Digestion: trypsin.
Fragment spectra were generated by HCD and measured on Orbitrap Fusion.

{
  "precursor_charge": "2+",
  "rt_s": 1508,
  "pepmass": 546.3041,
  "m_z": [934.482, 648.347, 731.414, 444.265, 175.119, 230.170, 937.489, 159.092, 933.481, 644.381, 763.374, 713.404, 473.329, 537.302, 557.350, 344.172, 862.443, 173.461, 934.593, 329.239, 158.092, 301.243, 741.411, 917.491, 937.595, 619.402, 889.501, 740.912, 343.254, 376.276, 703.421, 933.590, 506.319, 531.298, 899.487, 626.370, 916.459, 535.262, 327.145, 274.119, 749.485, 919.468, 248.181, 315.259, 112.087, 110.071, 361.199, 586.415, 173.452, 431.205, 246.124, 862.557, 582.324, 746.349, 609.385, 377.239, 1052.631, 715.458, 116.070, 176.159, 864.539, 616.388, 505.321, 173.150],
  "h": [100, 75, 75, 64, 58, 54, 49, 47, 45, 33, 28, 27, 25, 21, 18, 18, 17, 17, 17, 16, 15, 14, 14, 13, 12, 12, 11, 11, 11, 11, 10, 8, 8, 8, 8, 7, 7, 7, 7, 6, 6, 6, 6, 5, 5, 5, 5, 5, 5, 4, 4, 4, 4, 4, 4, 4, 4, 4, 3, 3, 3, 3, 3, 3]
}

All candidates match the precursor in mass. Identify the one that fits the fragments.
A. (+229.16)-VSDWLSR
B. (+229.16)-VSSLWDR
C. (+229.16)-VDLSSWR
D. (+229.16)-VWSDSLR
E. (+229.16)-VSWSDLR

C, i.e. (+229.16)-VDLSSWR.

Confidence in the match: near certain
Assigned peaks:
| m/z | ion |
|---|---|
| 112.087 | immonium R-NH3 |
| 158.092 | y1-NH3 |
| 159.092 | immonium W |
| 175.119 | y1 |
| 230.170 | cleaved tag |
| 246.124 | int(SW-CO) |
| 274.119 | int(SW) |
| 301.243 | a1 |
| 329.239 | b1 |
| 344.172 | y2-NH3 |
| 361.199 | y2 |
| 431.205 | y3-NH3 |
| 444.265 | b2 |
| 535.262 | y4 |
| 537.302 | p-H2O++ |
| 557.350 | b3 |
| 616.388 | a4 |
| 626.370 | b4-H2O |
| 644.381 | b4 |
| 648.347 | y5 |
| 703.421 | a5 |
| 713.404 | b5-H2O |
| 731.414 | b5 |
| 746.349 | y6-NH3 |
| 763.374 | y6 |
| 889.501 | a6 |
| 899.487 | b6-H2O |
| 917.491 | b6 |